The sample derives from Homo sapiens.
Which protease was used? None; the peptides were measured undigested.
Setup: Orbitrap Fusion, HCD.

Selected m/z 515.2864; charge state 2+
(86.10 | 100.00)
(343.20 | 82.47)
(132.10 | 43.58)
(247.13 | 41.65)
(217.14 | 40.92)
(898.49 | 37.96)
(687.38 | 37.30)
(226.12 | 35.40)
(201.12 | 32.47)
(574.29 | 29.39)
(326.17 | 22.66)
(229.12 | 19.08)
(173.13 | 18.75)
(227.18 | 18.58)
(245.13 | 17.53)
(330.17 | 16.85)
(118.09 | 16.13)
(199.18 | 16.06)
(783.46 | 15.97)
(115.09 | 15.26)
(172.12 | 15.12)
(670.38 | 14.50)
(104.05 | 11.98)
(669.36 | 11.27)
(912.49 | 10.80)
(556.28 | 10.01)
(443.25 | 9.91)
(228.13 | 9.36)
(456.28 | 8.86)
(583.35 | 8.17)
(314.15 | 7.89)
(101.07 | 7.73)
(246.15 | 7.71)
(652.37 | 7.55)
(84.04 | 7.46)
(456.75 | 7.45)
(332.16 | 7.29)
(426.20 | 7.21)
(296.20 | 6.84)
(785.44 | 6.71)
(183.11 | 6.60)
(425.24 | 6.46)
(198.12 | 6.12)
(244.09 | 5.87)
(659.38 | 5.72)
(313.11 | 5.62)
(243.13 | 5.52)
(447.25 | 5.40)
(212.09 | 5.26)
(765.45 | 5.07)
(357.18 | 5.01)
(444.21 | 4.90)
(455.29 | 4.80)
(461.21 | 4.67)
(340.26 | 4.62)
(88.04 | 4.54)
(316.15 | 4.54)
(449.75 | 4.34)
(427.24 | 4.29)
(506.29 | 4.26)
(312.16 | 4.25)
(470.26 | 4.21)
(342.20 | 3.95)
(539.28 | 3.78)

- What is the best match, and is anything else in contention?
  MISLEIPQV
Reliability: secure
Other possibilities: -

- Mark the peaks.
  imm. E-H2O = 84.04 | imm. L/I = 86.10 | imm. Q = 101.07 | imm. M = 104.05 | y1 = 118.09 | internal IS-CO = 173.13 | internal IS-H2O = 183.11 | internal PQ-CO = 198.12 | internal IS = 201.12 | a2 = 217.14 | internal PQ = 226.12 | y2-H2O = 228.13 | y2-NH3 = 229.12 | internal LE = 243.13 | b2 = 245.13 | y2 = 246.15 | internal SLE-H2O = 312.16 | b3-H2O = 314.15 | y3-NH3 = 326.17 | internal SLE = 330.17 | b3 = 332.16 | y3 = 343.20 | b4-H2O = 427.24 | internal ISLE = 443.25 | y4 = 456.28 | b5-H2O = 556.28 | b5 = 574.29 | a6 = 659.38 | b6-H2O = 669.36 | b6 = 687.38 | y7 = 785.44 | b8 = 912.49
Another precursor seems to contribute: ILLDQSLDL [z=2] - y1 = 132.10 | b2 = 227.18 | y2 = 247.13 | b3 = 340.26 | y4 = 447.25 | b4 = 455.29 | b5 = 583.35 | b6 = 670.38 | b7 = 783.46 | b8 = 898.49